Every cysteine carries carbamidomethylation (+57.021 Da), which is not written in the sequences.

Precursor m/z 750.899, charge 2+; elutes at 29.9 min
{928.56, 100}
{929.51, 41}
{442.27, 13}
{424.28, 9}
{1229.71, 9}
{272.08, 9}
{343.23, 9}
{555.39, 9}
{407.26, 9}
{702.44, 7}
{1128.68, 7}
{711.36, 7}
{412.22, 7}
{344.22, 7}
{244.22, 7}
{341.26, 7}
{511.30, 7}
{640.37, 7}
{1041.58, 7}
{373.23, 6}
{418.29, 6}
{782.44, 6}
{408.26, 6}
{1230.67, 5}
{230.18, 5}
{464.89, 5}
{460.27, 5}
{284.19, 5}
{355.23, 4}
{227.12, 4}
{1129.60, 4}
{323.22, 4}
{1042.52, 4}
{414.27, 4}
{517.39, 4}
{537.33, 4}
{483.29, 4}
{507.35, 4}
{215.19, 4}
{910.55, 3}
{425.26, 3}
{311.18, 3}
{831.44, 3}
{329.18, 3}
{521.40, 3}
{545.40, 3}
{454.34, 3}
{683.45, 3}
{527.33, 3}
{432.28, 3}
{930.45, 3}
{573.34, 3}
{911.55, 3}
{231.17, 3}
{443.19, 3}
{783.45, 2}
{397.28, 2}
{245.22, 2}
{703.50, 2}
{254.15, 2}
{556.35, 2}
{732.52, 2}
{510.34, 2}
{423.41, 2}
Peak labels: 418.29 (y4); 517.39 (y5 +V); 702.44 (y7 +GQ); 831.44 (y8 +E); 928.56 (y9 +P); 464.89 (y9++); 1041.58 (y10 +I); 521.40 (y10++); 1128.68 (y11 +S); 1229.71 (y12 +T); 272.08 (b3 +TGI); 373.23 (b4 +T); 460.27 (b5 +S); 573.34 (b6 +I); 407.26 (y8-H2O++); 910.55 (y9-H2O); 254.15 (b3-H2O); 355.23 (b4-H2O); 442.27 (b5-H2O); 555.39 (b6-H2O); 244.22 (a3); 432.28 (a5); 545.40 (a6); 443.19 (b5-H2O isotope); 556.35 (b6-H2O isotope); 703.50 (y7 isotope); 929.51 (y9 isotope); 1042.52 (y10 isotope); 1129.60 (y11 isotope); 1230.67 (y12 isotope)
Candidates, best first:
#1 TGITSIPEGQVEAAK | 99%
Calculated mass: 1499.7831 Da | Share of listed intensity explained: 66% | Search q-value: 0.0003 | Neutral mass: 1499.783 Da | Order taken from the database: T1-I3, G9-Q10, E12-K15

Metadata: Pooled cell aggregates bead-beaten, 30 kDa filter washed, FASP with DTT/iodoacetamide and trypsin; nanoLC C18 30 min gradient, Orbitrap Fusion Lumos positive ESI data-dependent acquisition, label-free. Recorded for this sample: organism: enrichment culture (Acetobacterium wieringae and Comamonas sp.); material: cells; medium: H2/bicarbonate minimal medium; treatment: isoprene; time: 10 days. Proteolysis: trypsin. Recorded with HCD fragmentation (instrument: Orbitrap Fusion Lumos). Fragment tolerance: 0.5 m/z.